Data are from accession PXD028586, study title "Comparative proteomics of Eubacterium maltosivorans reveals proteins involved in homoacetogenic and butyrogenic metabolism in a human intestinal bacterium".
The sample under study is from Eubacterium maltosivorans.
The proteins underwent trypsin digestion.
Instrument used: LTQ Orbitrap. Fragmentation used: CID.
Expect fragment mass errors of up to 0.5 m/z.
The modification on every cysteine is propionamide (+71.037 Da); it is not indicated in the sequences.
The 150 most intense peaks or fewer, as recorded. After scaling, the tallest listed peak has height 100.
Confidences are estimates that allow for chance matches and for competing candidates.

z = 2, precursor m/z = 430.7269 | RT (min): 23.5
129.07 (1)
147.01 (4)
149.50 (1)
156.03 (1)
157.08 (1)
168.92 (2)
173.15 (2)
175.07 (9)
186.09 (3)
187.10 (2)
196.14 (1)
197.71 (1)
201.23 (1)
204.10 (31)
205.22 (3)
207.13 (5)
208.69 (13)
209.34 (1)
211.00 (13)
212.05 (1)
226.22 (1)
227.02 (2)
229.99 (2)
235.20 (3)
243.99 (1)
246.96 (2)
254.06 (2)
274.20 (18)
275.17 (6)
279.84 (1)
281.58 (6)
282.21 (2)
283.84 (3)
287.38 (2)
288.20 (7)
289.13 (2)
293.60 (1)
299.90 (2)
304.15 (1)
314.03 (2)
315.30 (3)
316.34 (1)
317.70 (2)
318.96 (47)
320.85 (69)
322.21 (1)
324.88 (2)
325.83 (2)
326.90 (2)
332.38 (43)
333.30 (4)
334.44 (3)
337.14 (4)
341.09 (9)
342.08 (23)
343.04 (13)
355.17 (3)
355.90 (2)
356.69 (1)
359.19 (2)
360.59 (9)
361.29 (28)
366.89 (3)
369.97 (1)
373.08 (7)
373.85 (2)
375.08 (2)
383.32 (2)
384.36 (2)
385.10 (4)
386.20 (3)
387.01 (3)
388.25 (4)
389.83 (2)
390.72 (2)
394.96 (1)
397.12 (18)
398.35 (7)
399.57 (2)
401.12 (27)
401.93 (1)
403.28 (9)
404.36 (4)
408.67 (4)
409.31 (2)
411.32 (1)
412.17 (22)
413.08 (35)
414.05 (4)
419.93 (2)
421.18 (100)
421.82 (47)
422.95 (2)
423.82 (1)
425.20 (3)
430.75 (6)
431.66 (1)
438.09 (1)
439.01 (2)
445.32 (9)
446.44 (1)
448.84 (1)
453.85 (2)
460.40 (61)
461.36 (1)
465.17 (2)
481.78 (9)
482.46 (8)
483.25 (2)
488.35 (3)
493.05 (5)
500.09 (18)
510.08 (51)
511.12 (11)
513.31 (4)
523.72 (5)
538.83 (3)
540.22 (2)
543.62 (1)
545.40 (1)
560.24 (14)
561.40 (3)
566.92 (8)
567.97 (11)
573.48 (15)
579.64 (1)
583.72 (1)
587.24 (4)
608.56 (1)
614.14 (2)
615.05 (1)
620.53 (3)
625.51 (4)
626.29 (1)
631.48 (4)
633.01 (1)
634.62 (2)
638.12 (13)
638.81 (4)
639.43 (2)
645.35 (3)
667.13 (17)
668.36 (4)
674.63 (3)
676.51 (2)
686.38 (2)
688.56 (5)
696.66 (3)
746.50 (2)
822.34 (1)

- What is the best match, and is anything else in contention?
  DGDIVSVR
Estimated confidence: firm
Also possible: none in contention

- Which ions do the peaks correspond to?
  175.07 -> y1 +R; 274.20 -> y2 +V; 361.29 -> y3 +S; 460.40 -> y4 +V; 573.48 -> y5 +I; 688.56 -> y6 +D; 288.20 -> b3 +DGD; 401.12 -> b4 +I; 500.09 -> b5 +V; 587.24 -> b6 +S; 686.38 -> b7 +V; 421.82 -> parent-H2O++; 401.93 -> b4 M+1; 461.36 -> y4 M+1

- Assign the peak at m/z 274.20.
  The peak at m/z 274.20 is y2: the last 2 residues (VR), charge 1+.

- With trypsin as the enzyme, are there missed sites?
  No site was missed.